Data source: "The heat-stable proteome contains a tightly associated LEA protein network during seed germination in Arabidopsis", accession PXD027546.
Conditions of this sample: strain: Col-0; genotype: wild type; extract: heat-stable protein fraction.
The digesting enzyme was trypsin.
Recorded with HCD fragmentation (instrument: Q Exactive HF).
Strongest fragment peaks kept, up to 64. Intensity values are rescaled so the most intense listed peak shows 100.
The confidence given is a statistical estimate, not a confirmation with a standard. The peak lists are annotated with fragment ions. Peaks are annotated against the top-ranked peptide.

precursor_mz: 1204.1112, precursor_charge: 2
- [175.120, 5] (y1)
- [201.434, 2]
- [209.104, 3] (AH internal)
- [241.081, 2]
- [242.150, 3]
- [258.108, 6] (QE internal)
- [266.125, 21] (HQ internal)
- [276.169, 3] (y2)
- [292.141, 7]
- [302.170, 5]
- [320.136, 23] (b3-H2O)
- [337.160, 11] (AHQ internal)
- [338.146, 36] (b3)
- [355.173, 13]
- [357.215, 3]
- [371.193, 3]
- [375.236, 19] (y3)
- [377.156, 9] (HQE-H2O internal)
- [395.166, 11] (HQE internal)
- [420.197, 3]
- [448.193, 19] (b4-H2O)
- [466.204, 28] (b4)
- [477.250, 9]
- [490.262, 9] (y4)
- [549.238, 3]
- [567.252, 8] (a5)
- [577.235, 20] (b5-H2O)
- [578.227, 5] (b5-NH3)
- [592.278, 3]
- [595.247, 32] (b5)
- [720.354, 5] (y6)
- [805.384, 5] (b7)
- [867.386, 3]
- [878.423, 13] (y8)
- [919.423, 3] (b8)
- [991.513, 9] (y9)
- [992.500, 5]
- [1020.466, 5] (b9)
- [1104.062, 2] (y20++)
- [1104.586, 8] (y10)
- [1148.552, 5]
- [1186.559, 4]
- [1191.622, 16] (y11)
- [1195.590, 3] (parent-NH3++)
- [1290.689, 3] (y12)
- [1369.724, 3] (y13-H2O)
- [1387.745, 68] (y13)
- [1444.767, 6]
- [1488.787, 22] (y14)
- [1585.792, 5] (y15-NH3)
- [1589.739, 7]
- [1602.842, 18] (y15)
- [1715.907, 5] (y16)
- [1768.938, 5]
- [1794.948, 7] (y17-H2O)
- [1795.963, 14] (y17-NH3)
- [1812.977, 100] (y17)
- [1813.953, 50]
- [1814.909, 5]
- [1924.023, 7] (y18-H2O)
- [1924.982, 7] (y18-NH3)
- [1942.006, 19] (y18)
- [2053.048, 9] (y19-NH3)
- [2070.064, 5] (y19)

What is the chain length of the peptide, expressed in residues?
The peptide has 22 residues.

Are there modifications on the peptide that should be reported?
None to report.

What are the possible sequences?
EAHQEPLNTPVSLLSATEDVTR
How sure: 99%

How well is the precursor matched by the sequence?
theoretical_mz=1204.1086; error=+2.1 ppm.

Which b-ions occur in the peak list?
b3, b4, b5, b7, b8 and b9.

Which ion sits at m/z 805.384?
m/z: 805.384 | Ion: b7 | Description: the first 7 residues (EAHQEPL), charge 1+

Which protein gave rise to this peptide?
Low-temperature-induced 65 kDa protein (LTI65, Q04980), residues 183 to 204 (other genes whose proteins hold it: 1).